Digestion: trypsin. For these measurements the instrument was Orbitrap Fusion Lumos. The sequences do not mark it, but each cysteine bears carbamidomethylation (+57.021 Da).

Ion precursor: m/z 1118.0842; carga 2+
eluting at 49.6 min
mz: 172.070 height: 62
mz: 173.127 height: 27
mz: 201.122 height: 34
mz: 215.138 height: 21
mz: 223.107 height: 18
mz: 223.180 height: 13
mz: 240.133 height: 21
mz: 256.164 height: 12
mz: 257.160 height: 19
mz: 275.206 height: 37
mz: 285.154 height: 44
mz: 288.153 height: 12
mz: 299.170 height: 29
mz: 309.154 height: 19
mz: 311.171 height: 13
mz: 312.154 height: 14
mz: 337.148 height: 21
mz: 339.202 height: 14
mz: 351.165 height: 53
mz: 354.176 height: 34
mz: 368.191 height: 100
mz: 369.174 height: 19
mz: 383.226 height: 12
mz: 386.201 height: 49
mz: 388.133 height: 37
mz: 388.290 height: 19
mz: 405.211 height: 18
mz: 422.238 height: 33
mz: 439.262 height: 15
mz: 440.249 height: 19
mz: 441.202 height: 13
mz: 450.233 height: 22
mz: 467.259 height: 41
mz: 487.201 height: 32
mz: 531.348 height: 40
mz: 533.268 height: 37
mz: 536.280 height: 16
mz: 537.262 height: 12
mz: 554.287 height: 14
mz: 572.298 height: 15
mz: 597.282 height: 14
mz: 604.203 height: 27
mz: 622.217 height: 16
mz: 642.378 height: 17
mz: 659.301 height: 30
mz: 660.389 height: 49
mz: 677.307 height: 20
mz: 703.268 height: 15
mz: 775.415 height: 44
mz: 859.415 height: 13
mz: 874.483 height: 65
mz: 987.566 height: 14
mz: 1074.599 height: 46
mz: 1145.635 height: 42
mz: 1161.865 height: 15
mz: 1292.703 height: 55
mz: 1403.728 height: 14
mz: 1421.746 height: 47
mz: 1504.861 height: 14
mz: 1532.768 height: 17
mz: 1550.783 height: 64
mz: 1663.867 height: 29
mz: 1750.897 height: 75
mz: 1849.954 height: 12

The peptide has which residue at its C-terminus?
Lysine, symbol K.

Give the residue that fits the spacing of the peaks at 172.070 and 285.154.
The gap amounts to 113.084; the matching residue is leucine or isoleucine (L/I) at residue mass 113.084.

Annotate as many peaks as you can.
172.070 [b(2)+] | 173.127 [internal TV-CO] | 201.122 [internal TV] | 215.138 [internal IT] | 257.160 [a(3)+] | 275.206 [y(2)+] | 285.154 [b(3)+] | 288.153 [internal TVS] | 368.191 [b(4)-H2O+] | 369.174 [b(4)-NH3+] | 386.201 [b(4)+] | 388.133 [internal DEE[Methyl]] | 388.290 [y(3)+] | 467.259 [b(5)-H2O+] | 487.201 [internal VDEE[Methyl]] | 531.348 [y(4)+] | 554.287 [b(6)-H2O+] | 572.298 [b(6)+] | 642.378 [y(5)-H2O+] | 660.389 [y(5)+] | 775.415 [y(6)+] | 874.483 [y(7)+] | 987.566 [y(8)+] | 1074.599 [y(9)+] | 1145.635 [y(10)+] | 1292.703 [y(11)+] | 1403.728 [y(12)-H2O+] | 1421.746 [y(12)+] | 1532.768 [y(13)-H2O+] | 1550.783 [y(13)+] | 1663.867 [y(14)+] | 1750.897 [y(15)+] | 1849.954 [y(16)+]

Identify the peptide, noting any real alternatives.
GNITVSIEEFASIVDEE[Methyl]IKK (confidence 85%) / GNITVSIEEFASIVDE[Methyl]EIKK (confidence 5%)

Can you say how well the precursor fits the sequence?
That is an error of -6.4 ppm, since the calculated m/z is 1118.0914.

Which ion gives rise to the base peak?
m/z 368.191 corresponds to b(4)-H2O+, i.e. the first 4 residues (GNIT), charge 1+ after loss of water.

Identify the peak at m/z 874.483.
Ion: y(7)+. m/z: 874.483. Corresponds to the last 7 residues (VDEEIKK), charge 1+.

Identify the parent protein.
Threonine--tRNA ligase (thrS, A5FP01), residues 622 to 641.